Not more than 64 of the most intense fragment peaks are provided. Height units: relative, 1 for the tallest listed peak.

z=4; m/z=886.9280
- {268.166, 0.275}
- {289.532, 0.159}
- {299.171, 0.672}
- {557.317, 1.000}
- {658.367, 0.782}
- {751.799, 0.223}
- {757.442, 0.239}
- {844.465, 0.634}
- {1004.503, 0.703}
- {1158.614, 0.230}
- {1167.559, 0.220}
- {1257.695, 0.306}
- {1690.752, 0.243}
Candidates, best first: {"VSVLEFLLQVHGSEDQDFGNYYC(cam)SVTPWVR": "60%"}
Fragment matches:
ion	m/z
b3-H2O	268.166
y4	557.317
y5	658.367
y6	757.442
y7	844.465
y8	1004.503
y9	1167.559

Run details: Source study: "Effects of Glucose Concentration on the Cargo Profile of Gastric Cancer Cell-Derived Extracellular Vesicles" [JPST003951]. The sample was obtained from Mus musculus. Sample details: strain: GAN-KP gastric cancer cells; material: extracellular vesicles from conditioned medium. Digestion was done with trypsin. The experiment used Q Exactive as its mass spectrometer.